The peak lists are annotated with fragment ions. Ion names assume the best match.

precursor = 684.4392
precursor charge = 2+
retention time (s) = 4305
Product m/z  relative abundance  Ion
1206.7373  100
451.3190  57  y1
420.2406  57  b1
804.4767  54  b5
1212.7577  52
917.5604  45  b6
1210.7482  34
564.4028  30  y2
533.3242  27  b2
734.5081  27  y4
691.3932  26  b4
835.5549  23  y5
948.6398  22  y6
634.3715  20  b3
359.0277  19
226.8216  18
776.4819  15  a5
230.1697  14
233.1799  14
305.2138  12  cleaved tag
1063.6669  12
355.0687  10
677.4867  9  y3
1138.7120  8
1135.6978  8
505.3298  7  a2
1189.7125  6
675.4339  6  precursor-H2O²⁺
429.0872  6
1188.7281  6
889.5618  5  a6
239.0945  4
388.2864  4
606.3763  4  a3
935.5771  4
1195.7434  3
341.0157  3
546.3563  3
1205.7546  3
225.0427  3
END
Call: [TMTpro]-DITGLIK[TMTpro]
Conf.: 0.99
Not ruled out: -
Formula: C50[13C]14H112N10[15N]4O17; Precursor error: -3.1 ppm; Intensity explained: 57%; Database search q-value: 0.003; Source protein: Methyl-accepting chemotaxis protein (mcp, Q6MNZ1); Residues: 500-506; Neutral mass: 1366.864 Da; Stretches of unproven order: none

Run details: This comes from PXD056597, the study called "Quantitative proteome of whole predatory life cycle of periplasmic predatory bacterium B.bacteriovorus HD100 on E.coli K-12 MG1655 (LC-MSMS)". Sample species: Bdellovibrio bacteriovorus HD100. Conditions of this sample: strain: HD100 and K-12 MG1655; material: cell pellet; genotype: wild type; medium: Ca/HEPES buffer. The protease used was trypsin. Spectra were acquired on Orbitrap Fusion Lumos.